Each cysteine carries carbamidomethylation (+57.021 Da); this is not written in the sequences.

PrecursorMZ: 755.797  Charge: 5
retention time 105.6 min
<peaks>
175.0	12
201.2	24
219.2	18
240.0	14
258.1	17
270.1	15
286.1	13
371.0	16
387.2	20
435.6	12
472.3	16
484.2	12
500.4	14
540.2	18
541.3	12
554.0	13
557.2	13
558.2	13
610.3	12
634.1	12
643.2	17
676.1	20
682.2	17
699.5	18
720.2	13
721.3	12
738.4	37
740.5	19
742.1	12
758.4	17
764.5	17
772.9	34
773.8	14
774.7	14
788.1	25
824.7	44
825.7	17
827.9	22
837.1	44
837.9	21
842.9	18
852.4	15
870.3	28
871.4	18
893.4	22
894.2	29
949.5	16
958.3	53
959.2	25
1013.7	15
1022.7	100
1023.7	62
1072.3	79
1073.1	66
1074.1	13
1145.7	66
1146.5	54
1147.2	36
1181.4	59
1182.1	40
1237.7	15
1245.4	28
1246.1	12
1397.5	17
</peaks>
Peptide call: LSSVIQELLSSEQAFVEELQFLQSHHLQHLER
Reliability: 0.99
Modified residues: none | Molecular formula: C168H264N46O53 | Theoretical neutral mass: 3773.9377 Da | Explained intensity: 45% | Backbone bonds with an ion: 16 of 31 | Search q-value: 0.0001 | Source protein: Obscurin (OBSCN, Q5VST9) | Neutral mass: 3773.949 Da
Labelled peaks:
* 175.0 = y1
* 201.2 = b2
* 270.1 = b3-H2O
* 286.1 = y2-H2O
* 387.2 = b4
* 472.3 = a5
* 500.4 = b5
* 610.3 = b6-H2O
* 682.2 = y5 or y16+++
* 699.5 = y11++
* 772.9 = y12++
* 837.1 = y13++
* 852.4 = b8-H2O
* 870.3 = b8
* 871.4 = b8 iso1
* 893.4 = y14++
* 958.3 = y15++
* 1013.7 = y16-H2O++
* 1022.7 = y16++
* 1072.3 = y17++
* 1145.7 = y18++
* 1181.4 = y19++
* 1245.4 = y20++
* 1246.1 = b22++

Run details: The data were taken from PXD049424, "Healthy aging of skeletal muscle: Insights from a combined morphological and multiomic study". Sample origin: Homo sapiens. Label-free proteomic profiling of healthy human skeletal muscle biopsies from two groups, to describe molecular differences in muscle under physiological conditions. The proteomes of the two groups were compared as part of a combined morphological, transcriptomic and proteomic study. Sample conditions: material: skeletal muscle biopsy; clinical group: healthy (no neuromuscular disorder); extract: whole tissue protein lysate, tryptic digest. Cleavage enzyme: trypsin. Measured on Orbitrap Fusion Lumos (HCD). Fragment masses are of low resolution, good to about 0.5 m/z.